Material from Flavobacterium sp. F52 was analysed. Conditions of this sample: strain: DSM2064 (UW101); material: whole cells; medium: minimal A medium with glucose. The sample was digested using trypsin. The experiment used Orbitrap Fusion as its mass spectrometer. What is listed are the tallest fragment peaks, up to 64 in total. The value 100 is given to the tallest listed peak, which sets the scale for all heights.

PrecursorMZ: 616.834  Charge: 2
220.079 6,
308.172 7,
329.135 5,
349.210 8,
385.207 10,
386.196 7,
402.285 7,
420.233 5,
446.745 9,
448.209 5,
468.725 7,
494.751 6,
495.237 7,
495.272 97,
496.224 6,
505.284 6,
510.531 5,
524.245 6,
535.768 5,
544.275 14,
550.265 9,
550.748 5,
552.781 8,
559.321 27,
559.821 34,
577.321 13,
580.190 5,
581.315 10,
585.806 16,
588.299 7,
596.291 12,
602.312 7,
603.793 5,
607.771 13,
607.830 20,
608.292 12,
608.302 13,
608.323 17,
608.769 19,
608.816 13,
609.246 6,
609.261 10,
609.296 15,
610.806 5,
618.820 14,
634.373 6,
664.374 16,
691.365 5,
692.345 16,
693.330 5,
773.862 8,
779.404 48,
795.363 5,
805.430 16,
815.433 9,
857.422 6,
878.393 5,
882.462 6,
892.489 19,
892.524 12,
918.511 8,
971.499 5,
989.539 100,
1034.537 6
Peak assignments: {"402.285": "y3", "446.745": "y7++", "495.272": "y8++", "559.321": "y9++", "559.821": "y9++ 13C", "607.830": "precursor-H2O++", "608.323": "precursor-NH3++", "664.374": "y5", "779.404": "y6", "892.489": "y7", "989.539": "y8"}
Candidates:
#1 DKPIDFDRVK, almost certain
Modified residues: none | Theoretical neutral mass: 1231.6561 Da | Intensity explained: 47% | Bond coverage: 6 of 9 | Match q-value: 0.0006